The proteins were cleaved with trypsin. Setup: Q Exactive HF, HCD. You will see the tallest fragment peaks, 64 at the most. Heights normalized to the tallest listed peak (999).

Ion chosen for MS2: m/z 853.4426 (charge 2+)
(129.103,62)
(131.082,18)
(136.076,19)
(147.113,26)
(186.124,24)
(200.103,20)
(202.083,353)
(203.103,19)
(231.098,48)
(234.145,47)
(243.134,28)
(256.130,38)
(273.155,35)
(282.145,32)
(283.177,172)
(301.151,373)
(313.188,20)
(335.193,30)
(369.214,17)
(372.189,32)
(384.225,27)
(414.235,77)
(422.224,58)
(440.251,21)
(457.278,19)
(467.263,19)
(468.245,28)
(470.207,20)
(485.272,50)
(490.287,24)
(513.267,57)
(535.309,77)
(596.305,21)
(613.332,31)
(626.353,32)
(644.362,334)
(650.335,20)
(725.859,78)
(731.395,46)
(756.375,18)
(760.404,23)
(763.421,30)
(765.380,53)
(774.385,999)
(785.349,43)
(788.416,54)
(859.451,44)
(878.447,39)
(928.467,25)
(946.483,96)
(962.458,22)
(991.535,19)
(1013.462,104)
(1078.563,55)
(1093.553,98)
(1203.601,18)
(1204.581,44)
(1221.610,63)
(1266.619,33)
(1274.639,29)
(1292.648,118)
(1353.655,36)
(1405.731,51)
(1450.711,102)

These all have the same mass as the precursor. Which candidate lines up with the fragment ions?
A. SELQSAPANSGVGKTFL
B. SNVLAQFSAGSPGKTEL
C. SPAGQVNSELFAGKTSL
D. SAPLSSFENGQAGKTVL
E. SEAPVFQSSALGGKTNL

(B)

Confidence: very high, 99%
Labelled peaks:
186.124	int GK
200.103	int AQ
202.083	b2
203.103	int TE-CO
231.098	int TE
243.134	y2-H2O
273.155	a3
283.177	int PGK
301.151	b3
313.188	int LAQ
384.225	int PGKT
414.235	b4
457.278	a5
467.263	b5-H2O
468.245	b5-NH3
485.272	b5
490.287	y4
513.267	int PGKTE
596.305	b6-NH3
613.332	b6
626.353	y6-H2O
644.362	y6
731.395	y7
760.404	b7
788.416	y8
859.451	y9
928.467	y10-H2O
946.483	y10
1093.553	y11
1203.601	y12-H2O
1204.581	y12-NH3
1221.610	y12
1274.639	y13-H2O
1292.648	y13
1405.731	y14